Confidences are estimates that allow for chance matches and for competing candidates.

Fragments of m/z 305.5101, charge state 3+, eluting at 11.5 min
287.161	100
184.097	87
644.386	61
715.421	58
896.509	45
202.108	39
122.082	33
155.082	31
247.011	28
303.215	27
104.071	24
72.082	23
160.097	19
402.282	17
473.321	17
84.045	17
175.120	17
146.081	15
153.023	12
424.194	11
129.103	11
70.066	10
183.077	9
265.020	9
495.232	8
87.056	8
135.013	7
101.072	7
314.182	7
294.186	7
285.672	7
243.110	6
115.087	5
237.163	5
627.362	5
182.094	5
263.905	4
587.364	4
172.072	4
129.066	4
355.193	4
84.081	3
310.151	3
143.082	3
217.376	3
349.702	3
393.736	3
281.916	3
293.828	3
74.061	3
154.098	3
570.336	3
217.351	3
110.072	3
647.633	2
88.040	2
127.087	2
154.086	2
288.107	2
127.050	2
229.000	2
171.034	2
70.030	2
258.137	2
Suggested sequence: QAAGNAVKR
Conf.: almost certain, 99%
Modified residues: none
Calculated mass: 913.5094 Da
Explained intensity: 39%
Backbone bonds with an ion: 8 of 8
Precursor neutral mass: 913.508 Da
Annotated peaks: 644.386 y6, 715.421 y7, 303.215 y2, 72.082 Imm-V, 402.282 y3, 473.321 y4, 84.045 Imm-Q-17, 175.120 y1, 424.194 b5-18, 183.077 b2-17, 495.232 b6-18, 87.056 Imm-N, 101.072 a1, 314.182 y6-17(2+), 294.186 y5(2+), 285.672 y5-17(2+), 243.110 int. AGN, 237.163 y4(2+), 627.362 y6-17, 182.094 b2-18, 587.364 y5, 84.081 Imm-K-17, 310.151 b4-18, 349.702 y7-17(2+), 393.736 y8(2+), 570.336 y5-17

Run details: Sample source (organism): Homo sapiens. Sample conditions: extract: MHC class I immunoprecipitated peptides. Enzyme: none (no digestion step). Measured on orbitrap.